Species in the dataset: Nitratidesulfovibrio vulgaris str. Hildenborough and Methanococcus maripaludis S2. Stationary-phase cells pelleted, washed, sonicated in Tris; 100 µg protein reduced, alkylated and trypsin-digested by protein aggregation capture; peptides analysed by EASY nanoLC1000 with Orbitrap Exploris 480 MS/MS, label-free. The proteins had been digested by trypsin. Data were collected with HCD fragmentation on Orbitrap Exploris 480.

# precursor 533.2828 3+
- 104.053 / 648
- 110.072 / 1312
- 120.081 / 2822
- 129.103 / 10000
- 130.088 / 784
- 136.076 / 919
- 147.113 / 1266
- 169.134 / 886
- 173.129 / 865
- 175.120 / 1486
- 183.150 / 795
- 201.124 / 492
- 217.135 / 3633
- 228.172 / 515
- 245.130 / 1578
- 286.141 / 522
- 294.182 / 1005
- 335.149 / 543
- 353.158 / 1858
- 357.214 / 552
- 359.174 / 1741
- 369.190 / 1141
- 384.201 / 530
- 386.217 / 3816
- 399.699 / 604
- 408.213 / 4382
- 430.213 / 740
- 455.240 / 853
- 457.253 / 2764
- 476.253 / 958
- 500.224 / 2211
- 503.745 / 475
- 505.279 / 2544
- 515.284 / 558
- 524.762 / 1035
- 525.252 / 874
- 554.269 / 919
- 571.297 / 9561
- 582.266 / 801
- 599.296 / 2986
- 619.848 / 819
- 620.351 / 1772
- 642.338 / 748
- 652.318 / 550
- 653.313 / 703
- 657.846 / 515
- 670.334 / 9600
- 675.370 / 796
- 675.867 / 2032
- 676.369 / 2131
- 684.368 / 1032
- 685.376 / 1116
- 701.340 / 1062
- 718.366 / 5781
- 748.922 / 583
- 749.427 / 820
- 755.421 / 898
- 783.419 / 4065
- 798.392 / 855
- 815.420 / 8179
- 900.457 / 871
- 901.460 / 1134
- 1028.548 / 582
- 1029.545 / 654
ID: NTHFVAIPFNAPNR
Assignment confidence: secure, 99%
Mods: none
Elemental formula: C73H108N22O19
Calculated mass: 1596.8161 Da
Mass error: +6.5 ppm
Matched intensity: 66%
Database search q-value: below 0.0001
From protein: Extracellular solute-binding protein, putative (DVU_2779, Q727S6)
Taxon: Nitratidesulfovibrio vulgaris
Order taken from the database: N1-H3, P12-N13
Fragment ions: b6 at 670.334 | y5 at 571.297 | y7 at 815.420 | y6 at 718.366 | y7²⁺ at 408.213 | b7 at 783.419 | y3 at 386.217 | internal PF-CO at 217.135 | b5 at 599.296 | immonium F at 120.081 | y4 at 457.253 | b4 at 500.224 | b3 at 353.158 | internal PFN at 359.174 | internal PF at 245.130 | y1 at 175.120 | immonium H at 110.072 | y3-NH3 at 369.190 | y6-NH3 at 701.340 | y5-NH3 at 554.269 | a7 at 755.421 | y7-NH3 at 798.392 | internal HFVA at 455.240 | b5-NH3 at 582.266 | a6 at 642.338 | internal PFNA at 430.213 | b6-NH3 at 653.313 | y7-NH3²⁺ at 399.699 | b6-H2O at 652.318 | b3-H2O at 335.149